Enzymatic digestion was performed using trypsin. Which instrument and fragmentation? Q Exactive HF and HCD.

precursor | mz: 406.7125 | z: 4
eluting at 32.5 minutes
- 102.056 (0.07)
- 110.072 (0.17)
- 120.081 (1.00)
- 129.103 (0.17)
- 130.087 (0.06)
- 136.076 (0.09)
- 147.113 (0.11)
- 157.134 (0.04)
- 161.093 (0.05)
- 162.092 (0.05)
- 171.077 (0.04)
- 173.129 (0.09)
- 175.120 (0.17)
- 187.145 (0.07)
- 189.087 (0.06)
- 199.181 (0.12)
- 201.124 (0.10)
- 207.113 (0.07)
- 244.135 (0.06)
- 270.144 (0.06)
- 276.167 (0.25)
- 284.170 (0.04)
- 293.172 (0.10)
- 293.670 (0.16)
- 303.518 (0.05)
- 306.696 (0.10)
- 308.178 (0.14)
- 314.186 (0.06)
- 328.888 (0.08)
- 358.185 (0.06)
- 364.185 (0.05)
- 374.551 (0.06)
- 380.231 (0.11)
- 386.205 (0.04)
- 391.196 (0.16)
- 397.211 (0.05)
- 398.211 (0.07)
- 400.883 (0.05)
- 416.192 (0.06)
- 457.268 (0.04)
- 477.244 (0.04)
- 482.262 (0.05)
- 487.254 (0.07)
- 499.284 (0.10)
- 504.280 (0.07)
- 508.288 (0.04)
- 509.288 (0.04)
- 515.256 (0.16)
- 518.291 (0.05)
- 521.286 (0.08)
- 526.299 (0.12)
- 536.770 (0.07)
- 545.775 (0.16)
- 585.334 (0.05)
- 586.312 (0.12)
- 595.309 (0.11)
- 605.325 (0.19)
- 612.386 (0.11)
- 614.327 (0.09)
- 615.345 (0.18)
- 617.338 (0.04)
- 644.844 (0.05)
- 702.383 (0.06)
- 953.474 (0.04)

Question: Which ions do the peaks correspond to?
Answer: 102.06 is imm. E, 110.07 is imm. H, 120.08 is imm. F, 175.12 is y1, 207.11 is a2, 308.18 is y5^2+, 364.19 is y10^3+, 397.21 is y11^3+, 477.24 is y9^2+, 518.29 is y4, 536.77 is y10-H2O^2+, 545.78 is y10^2+, 595.31 is y11^2+, 615.35 is y5, 644.84 is y12^2+, 702.38 is y6, 953.47 is y9

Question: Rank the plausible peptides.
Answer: FSTVVHGGHSPETLR [near certain, 99%]

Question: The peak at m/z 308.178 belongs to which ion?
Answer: m/z: 308.178 | Ion: y5^2+ | Description: the last 5 residues (PETLR), charge 2+